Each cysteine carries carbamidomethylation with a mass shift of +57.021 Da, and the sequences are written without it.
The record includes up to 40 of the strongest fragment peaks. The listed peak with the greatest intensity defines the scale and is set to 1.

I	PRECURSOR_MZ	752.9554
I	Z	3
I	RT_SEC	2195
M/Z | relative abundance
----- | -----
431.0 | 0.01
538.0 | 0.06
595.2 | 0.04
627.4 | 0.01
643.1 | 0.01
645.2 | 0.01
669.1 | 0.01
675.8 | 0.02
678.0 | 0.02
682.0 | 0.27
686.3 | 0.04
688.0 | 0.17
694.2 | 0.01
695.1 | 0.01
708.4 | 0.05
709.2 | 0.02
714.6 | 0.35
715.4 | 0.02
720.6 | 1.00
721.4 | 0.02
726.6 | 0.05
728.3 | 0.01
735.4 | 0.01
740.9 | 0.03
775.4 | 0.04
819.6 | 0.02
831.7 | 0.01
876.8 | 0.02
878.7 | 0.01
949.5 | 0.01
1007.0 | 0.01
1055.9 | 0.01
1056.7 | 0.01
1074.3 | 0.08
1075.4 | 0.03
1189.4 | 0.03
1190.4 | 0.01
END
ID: no confident match
Precursor neutral mass: 2255.844 Da

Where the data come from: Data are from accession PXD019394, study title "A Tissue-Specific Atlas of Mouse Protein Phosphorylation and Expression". The sample analysed here came from Mus musculus. Recorded for this sample: run type: fraction series; material: testis; extract: phosphopeptides, SCX-IMAC enrichment; fraction: 6. Proteins were digested with trypsin. Instrument: LTQ Orbitrap, CID. Fragment m/z values are accurate only to about 0.5.